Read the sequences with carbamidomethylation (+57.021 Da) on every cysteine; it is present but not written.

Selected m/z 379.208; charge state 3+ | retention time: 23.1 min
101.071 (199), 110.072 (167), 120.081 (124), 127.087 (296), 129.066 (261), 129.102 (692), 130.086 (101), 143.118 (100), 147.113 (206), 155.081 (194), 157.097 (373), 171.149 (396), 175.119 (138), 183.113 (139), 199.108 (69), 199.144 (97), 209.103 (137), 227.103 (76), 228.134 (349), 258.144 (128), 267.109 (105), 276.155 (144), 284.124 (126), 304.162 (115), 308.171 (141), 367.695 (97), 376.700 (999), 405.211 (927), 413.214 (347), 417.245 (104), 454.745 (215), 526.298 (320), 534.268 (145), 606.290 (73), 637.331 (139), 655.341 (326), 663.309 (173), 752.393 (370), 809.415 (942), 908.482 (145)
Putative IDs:
1. AGVVGPELHEK	99%
Elemental formula: C50H82N14O16; Share of listed intensity explained: 87%; Bonds covered: 9 of 10; Protein match: Plectin (Plec, Q9QXS1); Protein positions: 3559-3569; Residues the ladder does not order: A1-G2
Identified fragments: a2 101.071; immonium H 110.072; internal GP-28 127.087; b2 129.066; y1-18 129.102; y1-17 130.086; y1 147.113; internal GP 155.081; internal GV 157.097; internal VV-28 171.149; internal PE-28 199.108; internal VV 199.144; internal PE 227.103; b3 228.134; y2-18 258.144; internal HE 267.109; y2 276.155; internal GPE 284.124; y6-18^2 367.695; y6^2 376.700; y7^2 405.211; y3 413.214; y8^2 454.745; y4 526.298; internal PELHE 606.290; y5-18 637.331; y5 655.341; y6 752.393; y7 809.415; y8 908.482

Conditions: The origin of the sample is Mus musculus. Recorded for this sample: strain: T. gondii ME49 expressing GFP and luciferase; material: bone marrow-derived dendritic cells; treatment: Toxoplasma gondii infection; time: 2 h post-infection. The sample was digested using trypsin. Measured on Q Exactive HF (HCD).